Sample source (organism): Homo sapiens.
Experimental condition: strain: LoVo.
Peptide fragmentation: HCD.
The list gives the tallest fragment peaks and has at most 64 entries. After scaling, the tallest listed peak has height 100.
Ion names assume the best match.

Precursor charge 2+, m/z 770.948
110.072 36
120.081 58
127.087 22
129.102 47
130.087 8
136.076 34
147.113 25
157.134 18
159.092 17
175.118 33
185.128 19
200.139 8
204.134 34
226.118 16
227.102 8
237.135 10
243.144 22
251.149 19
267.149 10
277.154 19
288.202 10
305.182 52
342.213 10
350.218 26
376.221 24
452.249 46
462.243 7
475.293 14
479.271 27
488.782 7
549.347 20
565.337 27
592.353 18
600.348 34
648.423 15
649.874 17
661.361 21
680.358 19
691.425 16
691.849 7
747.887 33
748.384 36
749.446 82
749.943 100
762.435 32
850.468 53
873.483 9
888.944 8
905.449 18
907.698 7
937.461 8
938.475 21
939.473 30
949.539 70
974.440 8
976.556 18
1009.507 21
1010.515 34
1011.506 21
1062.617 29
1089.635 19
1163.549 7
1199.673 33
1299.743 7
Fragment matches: 147.113 -> y1+, 204.134 -> y2+, 305.182 -> y3+, 452.249 -> y4+, 565.337 -> y5+, 680.358 -> y6+, 850.468 -> y8+, 949.539 -> y9+, 1062.617 -> y10+, 1199.673 -> y11+, 600.348 -> y11++, 649.874 -> y12++, 243.144 -> b2+, 342.213 -> b3+, 479.271 -> b4+, 592.353 -> b5+, 691.425 -> b6+, 976.556 -> b9+, 488.782 -> b9++, 1089.635 -> b10+, 129.102 -> y1-H2O+, 130.087 -> y1-NH3+, 226.118 -> b2-NH3+, 462.243 -> b4-NH3+, 762.435 -> p-NH3++, 237.135 -> internal-VH, 251.149 -> internal-HL, 350.218 -> internal-VHL, 110.072 -> imm. H, 120.081 -> imm. F
Top candidate: (carb)-AKVHLVGIDIFTGK
Confidence: almost certain, 99%
Mods: carbamylation on the N-terminus
Calculated mass: 1539.8773 Da
Intensity explained: 53%